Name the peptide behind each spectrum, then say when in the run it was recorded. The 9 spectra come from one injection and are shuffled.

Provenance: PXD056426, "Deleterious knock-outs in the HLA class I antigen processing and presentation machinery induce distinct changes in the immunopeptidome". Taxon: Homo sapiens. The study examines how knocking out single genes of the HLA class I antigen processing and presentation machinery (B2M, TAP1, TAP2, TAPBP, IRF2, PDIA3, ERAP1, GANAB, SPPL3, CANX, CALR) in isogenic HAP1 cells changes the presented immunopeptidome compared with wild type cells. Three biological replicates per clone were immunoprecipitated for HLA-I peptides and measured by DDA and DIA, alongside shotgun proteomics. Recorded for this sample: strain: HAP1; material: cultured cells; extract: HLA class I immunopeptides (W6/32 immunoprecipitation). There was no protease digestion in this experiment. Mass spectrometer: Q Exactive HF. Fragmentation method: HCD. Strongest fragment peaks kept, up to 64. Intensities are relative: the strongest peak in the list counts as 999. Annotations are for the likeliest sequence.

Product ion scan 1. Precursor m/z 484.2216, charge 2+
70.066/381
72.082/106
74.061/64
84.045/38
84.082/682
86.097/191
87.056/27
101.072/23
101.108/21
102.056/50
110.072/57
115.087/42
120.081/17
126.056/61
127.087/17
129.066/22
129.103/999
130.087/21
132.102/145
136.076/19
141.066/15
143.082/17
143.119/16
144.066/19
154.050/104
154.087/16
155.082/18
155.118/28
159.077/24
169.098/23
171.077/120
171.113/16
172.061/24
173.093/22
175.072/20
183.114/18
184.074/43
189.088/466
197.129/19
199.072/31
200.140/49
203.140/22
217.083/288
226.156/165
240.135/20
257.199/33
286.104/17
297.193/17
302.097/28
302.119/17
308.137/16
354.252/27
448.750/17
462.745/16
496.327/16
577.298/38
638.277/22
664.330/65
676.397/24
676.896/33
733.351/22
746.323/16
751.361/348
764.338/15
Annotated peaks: y1 132.102 | y5 577.298 | y6 664.330 | y7 751.361 | b2 217.083 | y7-H2O 733.351 | b2-H2O 199.072 | b3-H2O 286.104 | a2 189.088 | E-H2O immonium 84.045 | L/I immonium 86.097 | E immonium 102.056
Peptide: SESSSRDSL (98%)
Eluted at 19.1 min

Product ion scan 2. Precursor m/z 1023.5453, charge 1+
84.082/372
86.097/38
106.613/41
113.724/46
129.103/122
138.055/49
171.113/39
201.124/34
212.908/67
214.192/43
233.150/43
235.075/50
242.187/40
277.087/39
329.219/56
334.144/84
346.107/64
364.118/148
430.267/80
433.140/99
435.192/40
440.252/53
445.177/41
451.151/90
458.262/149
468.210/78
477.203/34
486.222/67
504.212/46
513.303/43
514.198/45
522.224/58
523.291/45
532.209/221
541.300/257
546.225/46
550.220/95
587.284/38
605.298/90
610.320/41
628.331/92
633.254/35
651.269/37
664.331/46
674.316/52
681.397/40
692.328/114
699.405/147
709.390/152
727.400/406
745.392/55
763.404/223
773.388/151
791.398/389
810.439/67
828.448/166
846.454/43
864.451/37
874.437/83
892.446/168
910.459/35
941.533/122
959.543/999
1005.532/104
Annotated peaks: y2 233.150 | b2 242.187 | b3 329.219 | b4 458.262 | b5 605.298 | b6 692.328 | b7 791.398 | b8 892.446 | b4-H2O 440.252 | b5-CH4SO 541.300 | b5-H2O 587.284 | b6-CH4SO 628.331 | b6-H2O 674.316 | b7-CH4SO 727.400 | b7-H2O 773.388 | b8-CH4SO 828.448 | b8-H2O 874.437 | a2 214.192 | a4 430.267 | a6 664.331 | a7 763.404 | a8 864.451 | precursor-CH4SO 959.543 | precursor-H2O 1005.532 | int M[+15.9949]SV 334.144 | int SEM[+15.9949]-H2O 346.107 | int SEM[+15.9949] 364.118 | int M[+15.9949]SVT 435.192 | int SEM[+15.9949]S 451.151 | int LSEM[+15.9949] 477.203 | K-NH3 immonium 84.082 | L/I immonium 86.097
Peptide: KLSEM[+15.9949]SVTL (99%)
Eluted at 55.3 min

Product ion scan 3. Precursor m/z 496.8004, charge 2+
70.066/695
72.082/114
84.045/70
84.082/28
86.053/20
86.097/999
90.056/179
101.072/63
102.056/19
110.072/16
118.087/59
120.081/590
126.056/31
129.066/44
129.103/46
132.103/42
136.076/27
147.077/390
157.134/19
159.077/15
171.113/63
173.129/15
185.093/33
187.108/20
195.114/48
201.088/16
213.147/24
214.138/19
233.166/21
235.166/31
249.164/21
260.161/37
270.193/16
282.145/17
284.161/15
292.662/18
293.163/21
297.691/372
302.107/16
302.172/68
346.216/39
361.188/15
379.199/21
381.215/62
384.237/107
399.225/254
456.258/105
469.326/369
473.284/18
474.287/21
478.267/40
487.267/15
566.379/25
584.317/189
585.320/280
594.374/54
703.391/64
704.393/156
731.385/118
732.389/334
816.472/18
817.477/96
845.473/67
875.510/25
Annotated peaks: y1 118.087 | y3 302.172 | y4 399.225 | b2 270.193 | b3 384.237 | b4^2 249.164 | b5 594.374 | b5^2 297.691 | b6^2 346.216 | b8 875.510 | y2-H2O 187.108 | y3-H2O 284.161 | y4-H2O 381.215 | y5-H2O 478.267 | a5 566.379 | int PS 185.093 | int PP 195.114 | int PPS 282.145 | int PPPS 379.199 | P immonium 70.066 | V immonium 72.082 | L/I immonium 86.097
Peptide: RINIPPPSV (99%)
Another precursor seems to contribute: RIADQFLGA, charge 2, m/z 495.77; its peaks: y1 90.056 | y2 147.077 | y3 260.161 | b4 456.258 | b5 584.317 | b6 731.385
Eluted at 66.7 min

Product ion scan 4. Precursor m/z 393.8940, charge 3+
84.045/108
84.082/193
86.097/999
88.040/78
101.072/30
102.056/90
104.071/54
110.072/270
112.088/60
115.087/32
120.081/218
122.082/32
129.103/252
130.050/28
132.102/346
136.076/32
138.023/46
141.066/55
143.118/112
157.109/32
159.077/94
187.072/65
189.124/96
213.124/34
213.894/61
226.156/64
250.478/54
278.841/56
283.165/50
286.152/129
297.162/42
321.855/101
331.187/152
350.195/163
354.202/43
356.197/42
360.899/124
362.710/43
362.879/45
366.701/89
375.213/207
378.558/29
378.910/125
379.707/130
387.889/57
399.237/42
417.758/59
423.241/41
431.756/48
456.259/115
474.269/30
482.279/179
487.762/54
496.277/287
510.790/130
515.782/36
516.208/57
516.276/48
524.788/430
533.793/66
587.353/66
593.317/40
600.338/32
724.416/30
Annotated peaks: y1 132.102 | y2 189.124 | y5 587.353 | y6 724.416 | y6^2 362.710 | b2 286.152 | b3 399.237 | b4 456.259 | b5 593.317 | b5^2 297.162 | b6^2 375.213 | b7^2 431.756 | b8^2 496.277 | b9^2 524.788 | b6-NH3^2 366.701 | b7-NH3^2 423.241 | b8-NH3^2 487.762 | b9-H2O^2 515.782 | b9-NH3^2 516.276 | precursor-H2O^3 387.889 | int EG-CO 159.077 | int EG 187.072 | E-H2O immonium 84.045 | L/I immonium 86.097 | E immonium 102.056 | H immonium 110.072 | R-NH3 immonium 112.088
Peptide: RELGHRLEGL (99%)
Eluted at 37.0 min

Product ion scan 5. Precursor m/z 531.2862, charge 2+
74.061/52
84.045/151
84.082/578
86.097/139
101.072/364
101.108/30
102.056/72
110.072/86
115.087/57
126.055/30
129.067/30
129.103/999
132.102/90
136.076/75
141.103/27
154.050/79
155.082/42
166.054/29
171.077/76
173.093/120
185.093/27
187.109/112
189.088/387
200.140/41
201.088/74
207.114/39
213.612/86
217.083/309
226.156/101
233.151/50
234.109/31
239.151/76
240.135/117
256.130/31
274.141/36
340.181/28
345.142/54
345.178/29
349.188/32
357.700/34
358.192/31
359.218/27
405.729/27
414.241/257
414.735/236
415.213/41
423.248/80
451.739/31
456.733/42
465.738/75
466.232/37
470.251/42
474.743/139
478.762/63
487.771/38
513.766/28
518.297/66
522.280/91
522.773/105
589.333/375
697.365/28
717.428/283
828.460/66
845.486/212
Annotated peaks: y1 132.102 | y2 233.151 | y4 518.297 | y5 589.333 | y6 717.428 | y6^2 359.218 | y7 845.486 | y7^2 423.248 | y8^2 487.771 | b2 217.083 | b3 345.142 | b7^2 415.213 | b8^2 465.738 | y7-NH3 828.460 | y7-H2O^2 414.241 | y7-NH3^2 414.735 | y8-H2O^2 478.762 | b8-H2O^2 456.733 | a2 189.088 | precursor-H2O^2 522.280 | precursor-NH3^2 522.773 | int KA 200.140 | T immonium 74.061 | E-H2O immonium 84.045 | K-NH3 immonium 84.082 | L/I immonium 86.097 | Q immonium 101.072 | K immonium 101.108 | E immonium 102.056
Peptide: SEQKARETL (99%)
Eluted at 16.7 min

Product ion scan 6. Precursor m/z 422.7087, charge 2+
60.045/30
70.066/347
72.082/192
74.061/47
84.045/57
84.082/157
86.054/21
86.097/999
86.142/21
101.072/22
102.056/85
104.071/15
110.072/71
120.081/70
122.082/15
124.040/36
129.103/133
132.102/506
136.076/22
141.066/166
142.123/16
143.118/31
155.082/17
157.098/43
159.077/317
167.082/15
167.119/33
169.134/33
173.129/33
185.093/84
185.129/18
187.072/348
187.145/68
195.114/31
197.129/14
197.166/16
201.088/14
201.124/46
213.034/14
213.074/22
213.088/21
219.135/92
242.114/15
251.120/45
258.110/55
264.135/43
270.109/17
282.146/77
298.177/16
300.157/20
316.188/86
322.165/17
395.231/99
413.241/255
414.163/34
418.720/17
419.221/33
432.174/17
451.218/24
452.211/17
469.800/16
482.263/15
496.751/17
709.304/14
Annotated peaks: y1 132.102 | y2 219.135 | y3 316.188 | y4 413.241 | b2 187.072 | b3 258.110 | b5 432.174 | y2-H2O 201.124 | y3-H2O 298.177 | y4-H2O 395.231 | y5-H2O 482.263 | b5-H2O 414.163 | a2 159.077 | int SP-CO 157.098 | int SP-H2O 167.082 | int PP-CO 167.119 | int SP 185.093 | int PP 195.114 | int EA 201.088 | int SPP-H2O 264.135 | int SPP 282.146 | S immonium 60.045 | P immonium 70.066 | E-H2O immonium 84.045 | L/I immonium 86.097 | E immonium 102.056
Peptide: GEASSPPSL (98%)
Eluted at 51.8 min

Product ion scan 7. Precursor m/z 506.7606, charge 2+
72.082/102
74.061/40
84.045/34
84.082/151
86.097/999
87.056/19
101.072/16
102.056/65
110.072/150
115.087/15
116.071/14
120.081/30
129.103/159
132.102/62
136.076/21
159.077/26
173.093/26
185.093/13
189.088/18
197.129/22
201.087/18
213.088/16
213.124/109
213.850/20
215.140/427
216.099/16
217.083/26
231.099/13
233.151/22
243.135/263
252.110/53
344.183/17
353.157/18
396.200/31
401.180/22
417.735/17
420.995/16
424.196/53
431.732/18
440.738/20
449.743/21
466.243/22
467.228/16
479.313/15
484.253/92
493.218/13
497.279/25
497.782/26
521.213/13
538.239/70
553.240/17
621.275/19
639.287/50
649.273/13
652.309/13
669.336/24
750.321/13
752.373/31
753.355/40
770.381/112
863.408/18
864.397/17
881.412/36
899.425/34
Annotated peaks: y1 132.102 | y2 233.151 | y4 484.253 | y6 669.336 | y7 770.381 | y8 899.425 | b2 243.135 | b3 344.183 | b8 881.412 | y4-H2O 466.243 | y4-NH3 467.228 | y6-NH3 652.309 | y7-H2O 752.373 | y7-NH3 753.355 | b8-H2O 863.408 | a2 215.140 | int TG 159.077 | int ET-H2O 213.088 | int NT 216.099 | int ET 231.099 | int HN 252.110 | int HNT 353.157 | int TGQH 424.196 | T immonium 74.061 | E-H2O immonium 84.045 | L/I immonium 86.097 | N immonium 87.056 | Q immonium 101.072 | E immonium 102.056 | H immonium 110.072
Peptide: IETGQHNTL (99%)
Eluted at 32.8 min

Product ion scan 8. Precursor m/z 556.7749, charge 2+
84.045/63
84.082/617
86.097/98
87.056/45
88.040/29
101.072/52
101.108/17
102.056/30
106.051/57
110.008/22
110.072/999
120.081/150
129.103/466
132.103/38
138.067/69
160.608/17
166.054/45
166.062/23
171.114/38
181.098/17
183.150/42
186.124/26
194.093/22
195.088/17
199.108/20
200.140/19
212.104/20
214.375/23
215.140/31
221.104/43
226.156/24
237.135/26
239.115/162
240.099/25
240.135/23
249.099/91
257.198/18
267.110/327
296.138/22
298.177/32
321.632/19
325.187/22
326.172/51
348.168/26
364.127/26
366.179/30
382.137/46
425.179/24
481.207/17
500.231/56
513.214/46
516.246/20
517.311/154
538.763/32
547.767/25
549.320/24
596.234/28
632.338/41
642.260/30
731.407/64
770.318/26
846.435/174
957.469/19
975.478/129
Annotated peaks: y1 132.103 | y5 517.311 | y6 632.338 | y7 731.407 | y8 846.435 | y9 975.478 | b2 267.110 | b3 382.137 | b4 481.207 | b5 596.234 | y9-H2O 957.469 | b2-H2O 249.099 | b3-H2O 364.127 | a2 239.115 | precursor-H2O^2 547.767 | E-H2O immonium 84.045 | L/I immonium 86.097 | D immonium 88.040 | E immonium 102.056 | H immonium 110.072
Peptide: HEDVDGRTAL (99%)
Eluted at 32.1 min

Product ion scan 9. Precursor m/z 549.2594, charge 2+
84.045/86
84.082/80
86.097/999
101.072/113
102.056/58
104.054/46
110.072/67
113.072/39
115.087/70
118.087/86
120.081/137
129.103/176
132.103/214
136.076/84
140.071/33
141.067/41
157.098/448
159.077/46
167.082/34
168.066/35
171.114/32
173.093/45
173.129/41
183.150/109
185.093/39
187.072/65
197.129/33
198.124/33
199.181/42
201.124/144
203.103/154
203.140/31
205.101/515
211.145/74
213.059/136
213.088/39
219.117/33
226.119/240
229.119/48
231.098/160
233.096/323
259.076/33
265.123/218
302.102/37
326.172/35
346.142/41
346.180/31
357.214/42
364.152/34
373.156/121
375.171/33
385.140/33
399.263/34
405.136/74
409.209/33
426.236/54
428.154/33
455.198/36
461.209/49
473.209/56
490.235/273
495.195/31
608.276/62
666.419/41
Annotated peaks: y1 118.087 | y2 265.123 | y4 490.235 | b2 233.096 | b3 346.180 | b4 461.209 | b5 608.276 | y2-CH4SO 201.124 | y3-H2O 375.171 | y4-CH4SO 426.236 | y4-NH3 473.209 | a2 205.101 | int PQ-CO 198.124 | int PQ 226.119 | int ID 229.119 | int PQM[+15.9949] 373.156 | Q-NH3 immonium 84.045 | L/I immonium 86.097 | Q immonium 101.072 | M immonium 104.054 | F immonium 120.081
Peptide: TMIDFPQM[+15.9949]V (99%)
Eluted at 96.7 min